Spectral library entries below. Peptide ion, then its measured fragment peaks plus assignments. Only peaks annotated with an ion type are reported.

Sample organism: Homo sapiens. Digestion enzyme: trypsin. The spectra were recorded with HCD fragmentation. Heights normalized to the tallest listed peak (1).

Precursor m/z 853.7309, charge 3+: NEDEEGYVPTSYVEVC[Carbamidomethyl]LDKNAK
	102.056 (0.14) = imm(E)
	136.077 (0.22) = imm(Y)
	193.098 (0.05) = int. GY-CO
	199.109 (0.05) = int. PT
	216.099 (0.35) = a(2)
	217.084 (0.05) = int. ED-CO
	221.093 (0.11) = int. GY
	226.084 (0.19) = b(2)-H2O
	227.068 (0.10) = b(2)-NH3
	241.083 (0.05) = int. EE-H2O
	244.094 (0.56) = b(2)
	245.077 (0.14) = int. ED
	259.094 (0.05) = int. EE
	332.195 (0.07) = y(3)
	341.112 (0.06) = b(3)-H2O
	342.095 (0.08) = b(3)-NH3
	350.137 (0.11) = int. EGY
	356.111 (0.06) = int. EDE-H2O
	359.122 (0.25) = b(3)
	374.122 (0.12) = int. EDE
	449.205 (0.09) = int. EGYV
	460.291 (0.10) = y(4)
	471.139 (0.05) = b(4)-NH3
	488.165 (0.14) = b(4)
	548.275 (0.07) = int. PTSYV
	575.318 (0.06) = y(5)
	617.207 (0.06) = b(5)
	688.406 (0.04) = y(6)
	713.362 (0.07) = y(12)(2+)
	803.406 (0.05) = y(14)-H2O(2+)
	803.900 (0.06) = y(14)-NH3(2+)
	812.411 (1.00) = y(14)(2+)
	848.435 (0.18) = y(7)
	861.947 (0.26) = y(15)(2+)
	947.503 (0.11) = y(8)
	971.988 (0.22) = y(17)(2+)
	1027.500 (0.04) = y(18)-H2O(2+)
	1036.513 (0.08) = y(18)(2+)
	1037.016 (0.11) = y(18)(2+) 13C
	1076.548 (0.18) = y(9)
	1101.039 (0.05) = y(19)(2+)
	1158.547 (0.08) = y(20)(2+)
	1175.620 (0.10) = y(10)
	1338.679 (0.07) = y(11)
	1425.711 (0.06) = y(12)
	1426.714 (0.06) = y(12) 13C
	1526.763 (0.04) = y(13)
	1623.819 (0.42) = y(14)
Estimated confidence: confident, 99%